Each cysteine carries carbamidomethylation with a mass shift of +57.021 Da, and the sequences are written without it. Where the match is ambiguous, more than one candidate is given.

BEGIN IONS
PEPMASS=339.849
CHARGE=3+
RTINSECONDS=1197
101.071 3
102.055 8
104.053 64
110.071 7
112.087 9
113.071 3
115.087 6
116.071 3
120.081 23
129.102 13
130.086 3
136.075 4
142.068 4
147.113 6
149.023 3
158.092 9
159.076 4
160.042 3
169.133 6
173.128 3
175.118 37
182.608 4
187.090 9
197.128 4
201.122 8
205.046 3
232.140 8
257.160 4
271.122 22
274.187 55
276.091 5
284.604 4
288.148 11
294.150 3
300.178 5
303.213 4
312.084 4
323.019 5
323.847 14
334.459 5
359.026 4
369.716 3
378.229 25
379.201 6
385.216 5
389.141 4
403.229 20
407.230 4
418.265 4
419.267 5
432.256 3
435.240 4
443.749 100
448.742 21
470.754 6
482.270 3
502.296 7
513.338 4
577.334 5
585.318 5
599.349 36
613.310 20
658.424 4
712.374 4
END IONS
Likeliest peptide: MMRPVEVR, very high
Modified residues: none | Elemental formula: C42H76N14O11S2 | Matched intensity: 59% | Cleavages seen: 7 of 7 | From protein: Dynein regulatory complex subunit 7 (DRC7, Q8IY82) | Species: Homo sapiens | Measured neutral mass: 1016.525 Da | Order not shown by the fragments: none
Annotated peaks: 102.055 imm E; 104.053 imm M; 112.087 imm R-NH3; 158.092 y1-NH3; 169.133 PV-CO internal; 175.118 y1; 197.128 PV internal; 257.160 y2-NH3; 274.187 y2; 288.148 MR internal; 300.178 y5^2; 369.716 y6-NH3^2; 378.229 y6^2; 385.216 y3-H2O; 403.229 y3; 435.240 y7-NH3^2; 443.749 y7^2; 482.270 RPVE internal; 502.296 y4; 599.349 y5

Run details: The sample under study is from Homo sapiens. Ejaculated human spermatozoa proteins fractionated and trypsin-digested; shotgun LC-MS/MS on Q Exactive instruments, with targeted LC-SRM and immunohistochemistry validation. Sample conditions: material: ejaculated spermatozoa. The proteins were cleaved with trypsin. Peptide fragmentation: HCD.